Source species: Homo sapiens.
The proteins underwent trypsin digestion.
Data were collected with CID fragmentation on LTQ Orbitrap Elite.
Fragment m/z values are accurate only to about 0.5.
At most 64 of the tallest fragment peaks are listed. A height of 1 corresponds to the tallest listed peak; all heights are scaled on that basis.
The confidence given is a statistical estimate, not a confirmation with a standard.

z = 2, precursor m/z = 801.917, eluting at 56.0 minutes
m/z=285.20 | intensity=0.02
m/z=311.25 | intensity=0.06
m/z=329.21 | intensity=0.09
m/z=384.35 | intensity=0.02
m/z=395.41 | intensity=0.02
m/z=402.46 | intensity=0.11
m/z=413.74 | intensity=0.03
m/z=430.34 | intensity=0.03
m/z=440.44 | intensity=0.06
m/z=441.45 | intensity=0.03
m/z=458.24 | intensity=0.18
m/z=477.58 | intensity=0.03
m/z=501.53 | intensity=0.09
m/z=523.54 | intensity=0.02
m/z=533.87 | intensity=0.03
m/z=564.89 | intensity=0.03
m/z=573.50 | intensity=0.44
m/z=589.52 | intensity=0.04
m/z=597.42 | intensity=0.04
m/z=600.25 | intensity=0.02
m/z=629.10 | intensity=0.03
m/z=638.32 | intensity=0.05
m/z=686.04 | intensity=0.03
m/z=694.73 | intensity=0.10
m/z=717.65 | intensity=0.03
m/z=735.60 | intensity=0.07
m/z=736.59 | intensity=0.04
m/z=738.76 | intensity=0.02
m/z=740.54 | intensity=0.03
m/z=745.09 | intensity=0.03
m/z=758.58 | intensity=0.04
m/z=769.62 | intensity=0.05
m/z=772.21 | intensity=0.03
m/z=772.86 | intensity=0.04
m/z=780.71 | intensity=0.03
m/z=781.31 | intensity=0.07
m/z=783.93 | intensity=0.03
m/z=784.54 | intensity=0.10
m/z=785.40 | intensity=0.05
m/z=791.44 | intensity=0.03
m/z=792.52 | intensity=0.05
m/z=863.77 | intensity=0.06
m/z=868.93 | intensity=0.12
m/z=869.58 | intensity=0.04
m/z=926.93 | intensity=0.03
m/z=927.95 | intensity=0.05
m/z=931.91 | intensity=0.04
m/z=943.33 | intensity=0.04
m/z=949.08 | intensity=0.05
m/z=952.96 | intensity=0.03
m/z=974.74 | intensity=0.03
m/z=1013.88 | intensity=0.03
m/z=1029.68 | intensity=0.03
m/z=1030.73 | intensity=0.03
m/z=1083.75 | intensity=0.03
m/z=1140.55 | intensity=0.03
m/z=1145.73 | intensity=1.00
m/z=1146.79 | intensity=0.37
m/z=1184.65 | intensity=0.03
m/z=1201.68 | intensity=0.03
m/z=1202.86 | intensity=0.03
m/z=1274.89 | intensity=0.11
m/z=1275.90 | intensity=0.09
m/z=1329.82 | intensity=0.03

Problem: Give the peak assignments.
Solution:
- 402.46: y_3
- 501.53: y_4
- 735.60: y_6
- 863.77: y_7
- 1145.73: y_10
- 573.50: y_10++
- 1274.89: y_11
- 694.73: y_12++
- 745.09: y_13++
- 329.21: b_3
- 458.24: b_4
- 740.54: b_7
- 1201.68: b_11
- 1329.82: b_12
- 384.35: y_3-H2O
- 717.65: y_6-H2O
- 974.74: y_8-NH3
- 1030.73: y_9-H2O
- 311.25: b_3-H2O
- 440.44: b_4-H2O
- 1184.65: b_11-NH3
- 430.34: a_4
- 736.59: y_6 M+1
- 1146.79: y_10 M+1
- 1275.90: y_11 M+1

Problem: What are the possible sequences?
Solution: NTIEPGQQSFVQVR (99%)

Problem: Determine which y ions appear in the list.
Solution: y3, y4, y6, y7, y10, y11, y12 and y13.

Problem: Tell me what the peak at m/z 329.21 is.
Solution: The ion b_3 gives the peak at m/z 329.21; it corresponds to the first 3 residues (NTI), charge 1+.